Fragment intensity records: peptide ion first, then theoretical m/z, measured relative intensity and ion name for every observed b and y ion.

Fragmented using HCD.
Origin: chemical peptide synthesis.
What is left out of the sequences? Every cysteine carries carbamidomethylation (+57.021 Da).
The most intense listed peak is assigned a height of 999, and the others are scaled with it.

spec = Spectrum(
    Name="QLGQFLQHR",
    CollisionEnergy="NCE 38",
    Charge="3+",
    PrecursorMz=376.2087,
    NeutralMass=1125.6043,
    peaks={
    156.593: (40, "y(2)^2"),
    175.119: (999, "y(1)"),
    242.150: (50, "b(2)"),
    277.164: (50, "y(4)^2"),
    299.171: (130, "b(3)"),
    312.178: (589, "y(2)"),
    350.698: (50, "y(5)^2"),
    427.230: (20, "b(4)"),
    440.236: (939, "y(3)"),
    443.238: (20, "y(7)^2"),
    553.320: (589, "y(4)"),
    700.389: (400, "y(5)"),
    828.448: (10, "y(6)"),
    885.469: (30, "y(7)")
}
)

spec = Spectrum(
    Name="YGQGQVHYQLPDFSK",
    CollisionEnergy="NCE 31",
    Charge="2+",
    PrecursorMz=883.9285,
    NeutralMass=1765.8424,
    peaks={
    147.113: (170, "y(1)"),
    234.145: (339, "y(2)"),
    349.151: (132, "b(3)"),
    381.213: (415, "y(3)"),
    406.172: (75, "b(4)"),
    496.240: (113, "y(4)"),
    534.231: (75, "b(5)"),
    567.783: (19, "y(9)^2"),
    587.786: (19, "b(10)^2"),
    593.293: (999, "y(5)"),
    633.299: (113, "b(6)"),
    693.826: (38, "b(12)^2"),
    706.377: (283, "y(6)"),
    709.857: (113, "y(12)^2"),
    770.358: (283, "b(7)"),
    773.886: (38, "y(13)^2"),
    802.397: (170, "y(14)^2"),
    810.876: (19, "b(14)^2"),
    834.436: (113, "y(7)"),
    933.421: (302, "b(8)"),
    997.499: (302, "y(8)"),
    1061.480: (358, "b(9)"),
    1134.558: (339, "y(9)"),
    1174.564: (452, "b(10)"),
    1233.626: (132, "y(10)"),
    1386.644: (151, "b(12)"),
    1418.706: (38, "y(12)"),
    1533.712: (38, "b(13)")
}
)

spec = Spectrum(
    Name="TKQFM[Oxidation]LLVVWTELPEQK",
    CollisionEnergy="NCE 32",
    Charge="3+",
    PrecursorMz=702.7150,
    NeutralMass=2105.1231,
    peaks={
    147.113: (60, "y(1)"),
    230.150: (80, "b(2)"),
    275.171: (130, "y(2)"),
    358.208: (40, "b(3)"),
    383.202: (70, "b(6)^2"),
    404.214: (10, "y(3)"),
    439.744: (90, "b(7)^2"),
    489.278: (80, "b(8)^2"),
    501.267: (999, "y(4)"),
    515.764: (30, "y(8)^2"),
    538.812: (20, "b(9)^2"),
    614.351: (280, "y(5)"),
    631.852: (10, "b(10)^2"),
    652.312: (50, "b(5)"),
    682.376: (10, "b(11)^2"),
    743.393: (240, "y(6)"),
    765.396: (180, "b(6)"),
    844.441: (500, "y(7)"),
    878.480: (190, "b(7)"),
    977.549: (340, "b(8)"),
    980.516: (30, "b(16)^2"),
    1030.520: (340, "y(8)"),
    1076.617: (210, "b(9)"),
    1129.589: (110, "y(9)"),
    1228.657: (30, "y(10)")
}
)

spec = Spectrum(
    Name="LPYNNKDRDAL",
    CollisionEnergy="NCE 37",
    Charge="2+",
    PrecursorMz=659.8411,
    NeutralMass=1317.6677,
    peaks={
    132.102: (60, "y(1)"),
    203.139: (20, "y(2)"),
    211.144: (250, "b(2)"),
    374.207: (30, "b(3)"),
    416.220: (60, "y(7)^2"),
    473.241: (100, "y(8)^2"),
    474.267: (390, "y(4)"),
    488.250: (30, "b(4)"),
    554.773: (260, "y(9)^2"),
    589.294: (330, "y(5)"),
    594.294: (100, "b(10)^2"),
    603.299: (839, "y(10)^2"),
    717.389: (290, "y(6)"),
    831.432: (440, "y(7)"),
    945.475: (999, "y(8)"),
    1108.538: (979, "y(9)"),
    1205.591: (250, "y(10)")
}
)

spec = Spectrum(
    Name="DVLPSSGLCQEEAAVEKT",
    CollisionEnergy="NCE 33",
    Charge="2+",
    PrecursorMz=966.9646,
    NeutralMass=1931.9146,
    peaks={
    215.103: (999, "b(2)"),
    248.160: (370, "y(2)"),
    328.187: (130, "b(3)"),
    377.203: (250, "y(3)"),
    425.239: (30, "b(4)"),
    476.271: (150, "y(4)"),
    547.309: (150, "y(5)"),
    582.764: (20, "y(10)^2"),
    618.346: (120, "y(6)"),
    656.325: (20, "b(7)"),
    711.332: (20, "y(13)^2"),
    747.388: (80, "y(7)"),
    803.375: (470, "y(15)^2"),
    859.917: (50, "y(16)^2"),
    876.431: (70, "y(8)"),
    1004.490: (60, "y(9)"),
    1164.520: (150, "y(10)"),
    1277.604: (30, "y(11)"),
    1334.626: (50, "y(12)"),
    1421.658: (10, "y(13)")
}
)

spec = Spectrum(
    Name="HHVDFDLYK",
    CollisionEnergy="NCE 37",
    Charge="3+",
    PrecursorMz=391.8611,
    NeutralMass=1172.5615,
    peaks={
    138.066: (70, "b(2)^2"),
    147.113: (450, "y(1)"),
    245.114: (200, "b(4)^2"),
    275.125: (999, "b(2)"),
    310.176: (360, "y(2)"),
    374.194: (120, "b(3)"),
    423.260: (60, "y(3)"),
    489.220: (260, "b(4)"),
    538.287: (50, "y(4)"),
    636.289: (20, "b(5)"),
    751.316: (60, "b(6)")
}
)

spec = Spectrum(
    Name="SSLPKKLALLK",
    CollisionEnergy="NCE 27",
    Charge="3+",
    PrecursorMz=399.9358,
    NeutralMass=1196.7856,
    peaks={
    147.113: (120, "y(1)"),
    175.071: (160, "b(2)"),
    260.197: (70, "y(2)"),
    279.205: (20, "y(5)^2"),
    288.155: (10, "b(3)"),
    343.252: (20, "y(6)^2"),
    373.281: (40, "y(3)"),
    377.745: (20, "b(7)^2"),
    407.300: (40, "y(7)^2"),
    444.318: (130, "y(4)"),
    455.826: (999, "y(8)^2"),
    512.368: (370, "y(9)^2"),
    555.884: (270, "y(10)^2"),
    557.402: (100, "y(5)"),
    641.398: (30, "b(6)"),
    685.497: (140, "y(6)"),
    813.592: (70, "y(7)"),
    910.645: (80, "y(8)")
}
)

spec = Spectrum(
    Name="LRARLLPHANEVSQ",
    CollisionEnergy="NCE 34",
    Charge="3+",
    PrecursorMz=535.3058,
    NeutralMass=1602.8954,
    peaks={
    147.076: (220, "y(1)"),
    234.108: (240, "y(2)"),
    362.253: (10, "b(6)^2"),
    410.779: (10, "b(7)^2"),
    479.309: (120, "b(8)^2"),
    514.827: (80, "b(9)^2"),
    571.849: (180, "b(10)^2"),
    636.370: (999, "b(11)^2"),
    685.904: (190, "b(12)^2"),
    723.499: (20, "b(6)"),
    729.420: (100, "b(13)^2")
}
)

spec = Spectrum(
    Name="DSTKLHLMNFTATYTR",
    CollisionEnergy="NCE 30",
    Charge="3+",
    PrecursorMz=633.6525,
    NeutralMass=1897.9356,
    peaks={
    175.119: (80, "y(1)"),
    203.066: (120, "b(2)"),
    276.167: (50, "y(2)"),
    341.680: (250, "b(6)^2"),
    398.222: (330, "b(7)^2"),
    430.219: (10, "y(7)^2"),
    432.209: (10, "b(4)"),
    439.230: (160, "y(3)"),
    463.742: (80, "b(8)^2"),
    520.763: (310, "b(9)^2"),
    540.278: (480, "y(4)"),
    545.293: (70, "b(5)"),
    552.761: (10, "y(9)^2"),
    594.298: (150, "b(10)^2"),
    609.303: (30, "y(10)^2"),
    611.315: (999, "y(5)"),
    644.821: (40, "b(11)^2"),
    677.832: (80, "y(11)^2"),
    680.340: (20, "b(12)^2"),
    682.352: (549, "b(6)"),
    712.362: (999, "y(6)"),
    734.374: (40, "y(12)^2"),
    795.436: (220, "b(7)"),
    798.422: (90, "y(13)^2"),
    848.946: (120, "y(14)^2"),
    859.431: (390, "y(7)"),
    926.476: (90, "b(8)"),
    973.474: (669, "y(8)"),
    1040.519: (100, "b(9)"),
    1104.514: (210, "y(9)"),
    1187.588: (20, "b(10)"),
    1217.598: (60, "y(10)")
}
)

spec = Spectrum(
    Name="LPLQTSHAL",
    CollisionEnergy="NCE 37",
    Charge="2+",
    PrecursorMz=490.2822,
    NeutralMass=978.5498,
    peaks={
    132.102: (240, "y(1)"),
    203.139: (250, "y(2)"),
    211.144: (999, "b(2)"),
    340.198: (789, "y(3)"),
    389.216: (110, "b(7)^2"),
    427.230: (330, "y(4)"),
    433.740: (390, "y(8)^2"),
    528.278: (569, "y(5)"),
    656.336: (639, "y(6)"),
    769.420: (849, "y(7)"),
    866.473: (290, "y(8)")
}
)